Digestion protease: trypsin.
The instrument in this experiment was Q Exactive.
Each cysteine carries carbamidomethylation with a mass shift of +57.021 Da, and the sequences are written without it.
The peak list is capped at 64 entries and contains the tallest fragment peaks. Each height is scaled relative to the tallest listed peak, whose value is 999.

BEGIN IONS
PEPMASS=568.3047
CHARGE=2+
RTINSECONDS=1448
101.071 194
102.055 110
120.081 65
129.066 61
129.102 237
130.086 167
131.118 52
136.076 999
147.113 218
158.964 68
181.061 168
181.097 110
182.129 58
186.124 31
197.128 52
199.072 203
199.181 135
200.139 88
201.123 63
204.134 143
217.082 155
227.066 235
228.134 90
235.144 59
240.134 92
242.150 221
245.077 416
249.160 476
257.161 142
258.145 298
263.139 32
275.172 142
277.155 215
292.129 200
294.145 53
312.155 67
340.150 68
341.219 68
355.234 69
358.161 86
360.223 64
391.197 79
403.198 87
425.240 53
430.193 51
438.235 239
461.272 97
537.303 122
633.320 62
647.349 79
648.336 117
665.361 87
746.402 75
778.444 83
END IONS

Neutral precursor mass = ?
Using (m/z − 1.00728) × 2, the mass is 1134.595 Da.

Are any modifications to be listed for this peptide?
No.

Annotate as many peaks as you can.
- y1 +K, 147.113
- y2 +Q, 275.172
- y3 +Y, 438.235
- y4 +V, 537.303
- y5 +Q, 665.361
- y6 +L, 778.444
- b2 +ED, 245.077
- b3 +L, 358.161
- y1-H2O, 129.102
- y1-NH3, 130.086
- y2-H2O, 257.161
- y2-NH3, 258.145
- y5-NH3, 648.336
- b2-H2O, 227.066
- b3-H2O, 340.150
- a1, 102.055
- a2, 217.082
- int(QV-CO), 200.139
- int(QV), 228.134
- int(VY-CO), 235.144
- int(LQ), 242.150
- int(VY), 263.139
- int(YQ), 292.129
- int(LQV), 341.219
- int(LLQ), 355.234
- int(QVY), 391.197
- immonium Q, 101.071
- immonium Y, 136.076

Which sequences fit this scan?
* EDLLQVYQK: 0.99

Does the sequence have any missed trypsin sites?
No missed cleavages.

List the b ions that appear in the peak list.
b2 and b3.

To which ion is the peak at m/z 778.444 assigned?
The peak at m/z 778.444 belongs to y6, i.e. the last 6 residues (LQVYQK), charge 1+.

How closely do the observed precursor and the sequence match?
m/z calculated: 568.3033. Resulting error: +2.4 ppm.